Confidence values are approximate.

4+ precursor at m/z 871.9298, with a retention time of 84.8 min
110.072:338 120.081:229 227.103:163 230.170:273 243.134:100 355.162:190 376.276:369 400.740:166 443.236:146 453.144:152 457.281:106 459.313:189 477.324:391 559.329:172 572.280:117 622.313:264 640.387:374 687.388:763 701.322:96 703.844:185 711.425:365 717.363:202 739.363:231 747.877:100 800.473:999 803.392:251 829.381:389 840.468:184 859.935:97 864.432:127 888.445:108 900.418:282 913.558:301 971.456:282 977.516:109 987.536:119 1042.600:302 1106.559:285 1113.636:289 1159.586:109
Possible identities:
#1 [TMT6plex]-DSLGDFIEHYAQLGPSSPEQLAAGAEEGGGPR 0.99
Theoretical neutral mass: 3483.6745 Da
Precursor error: +4.5 ppm
Matched intensity: 42%
Identified fragments: 110.072 imm H, 120.081 imm F, 230.170 intact tag, 355.162 internal PEQ, 443.236 y5, 572.280 y6, 622.313 b9^2, 701.322 y7, 703.844 b10^2, 717.363 b5, 739.363 b11^2, 803.392 b12^2, 829.381 y9, 859.935 b13^2, 864.432 b6, 888.445 b14^2, 900.418 y10, 971.456 y11, 977.516 b7, 1106.559 b8

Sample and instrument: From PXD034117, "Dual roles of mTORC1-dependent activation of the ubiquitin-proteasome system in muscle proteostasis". Biological source: Mus musculus. Sample conditions: material: skeletal muscle. Protease used: trypsin. Mass spectrometer used: Q Exactive HF.